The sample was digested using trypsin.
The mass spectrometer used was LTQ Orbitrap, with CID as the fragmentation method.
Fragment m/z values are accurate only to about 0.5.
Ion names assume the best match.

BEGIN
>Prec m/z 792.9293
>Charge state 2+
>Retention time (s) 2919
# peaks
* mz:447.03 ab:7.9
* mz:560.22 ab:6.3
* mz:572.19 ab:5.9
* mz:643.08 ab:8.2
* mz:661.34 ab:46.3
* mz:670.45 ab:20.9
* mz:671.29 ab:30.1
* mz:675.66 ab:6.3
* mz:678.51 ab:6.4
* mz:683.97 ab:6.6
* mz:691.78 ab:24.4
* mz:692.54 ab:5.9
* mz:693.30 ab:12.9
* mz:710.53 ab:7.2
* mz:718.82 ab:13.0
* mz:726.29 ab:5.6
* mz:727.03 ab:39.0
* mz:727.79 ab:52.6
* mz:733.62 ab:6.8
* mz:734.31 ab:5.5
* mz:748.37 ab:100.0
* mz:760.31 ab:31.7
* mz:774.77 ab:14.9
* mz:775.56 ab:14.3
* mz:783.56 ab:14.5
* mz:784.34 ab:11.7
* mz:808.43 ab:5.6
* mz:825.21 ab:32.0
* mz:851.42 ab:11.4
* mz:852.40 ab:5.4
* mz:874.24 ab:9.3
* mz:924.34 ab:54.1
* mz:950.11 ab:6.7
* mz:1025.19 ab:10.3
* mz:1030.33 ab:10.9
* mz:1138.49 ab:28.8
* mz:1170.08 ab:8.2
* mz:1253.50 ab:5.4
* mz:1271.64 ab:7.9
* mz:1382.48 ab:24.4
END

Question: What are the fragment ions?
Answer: 447.03 [y4], 560.22 [y5 +L], 661.34 [y6 +T], 760.31 [y7 +V], 1030.33 [y10 +NGV], 1271.64 [y12 +LQ], 726.29 [b7], 825.21 [b8 +V], 924.34 [b9 +V], 1025.19 [b10 +T], 1138.49 [b11 +L], 1382.48 [b13 +DE], 643.08 [y6-H2O], 808.43 [b8-NH3], 783.56 [p-H2O 2+]

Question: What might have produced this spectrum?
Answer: ELALQNGVVTLDELA, very high